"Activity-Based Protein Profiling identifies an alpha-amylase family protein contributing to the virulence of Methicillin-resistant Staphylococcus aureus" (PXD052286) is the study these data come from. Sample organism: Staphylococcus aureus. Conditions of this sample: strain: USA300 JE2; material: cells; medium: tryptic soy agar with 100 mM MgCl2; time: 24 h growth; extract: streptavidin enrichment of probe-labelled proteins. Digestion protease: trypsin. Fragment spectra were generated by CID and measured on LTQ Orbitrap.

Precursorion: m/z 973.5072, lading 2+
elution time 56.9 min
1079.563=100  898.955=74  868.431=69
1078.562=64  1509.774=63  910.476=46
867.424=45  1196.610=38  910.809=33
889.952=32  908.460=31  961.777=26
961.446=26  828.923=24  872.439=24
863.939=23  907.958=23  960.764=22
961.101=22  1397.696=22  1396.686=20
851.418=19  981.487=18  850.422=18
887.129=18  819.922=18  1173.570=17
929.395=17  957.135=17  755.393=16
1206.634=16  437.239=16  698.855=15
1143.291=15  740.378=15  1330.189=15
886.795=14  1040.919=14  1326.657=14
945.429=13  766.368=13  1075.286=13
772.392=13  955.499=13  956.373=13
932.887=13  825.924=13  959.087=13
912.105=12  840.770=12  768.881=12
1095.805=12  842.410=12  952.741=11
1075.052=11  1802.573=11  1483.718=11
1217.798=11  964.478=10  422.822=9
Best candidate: SMTGHLLGATGGIEAIFSAL (confidence 90%)
Calculated mass: 1944.9979 Da | Backbone bonds with an ion: 8 of 19 | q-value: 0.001 | Specificity: one end was not made by the enzyme | Residues whose order the peaks leave open: S1-L7, G8-A9, T10-I13, E14-A15
Peak assignments: 898.955 b19-H2O++, 868.431 b9, 1509.774 b16, 1196.610 b13, 908.460 b19++ isotope, 828.923 b17++, 872.439 b18++, 907.958 b19++, 1397.696 b15 isotope, 1396.686 b15, 851.418 b9-H2O isotope, 850.422 b9-H2O, 819.922 b17-H2O++, 755.393 b16++, 1206.634 y13, 437.239 y4, 698.855 b15++, 740.378 b7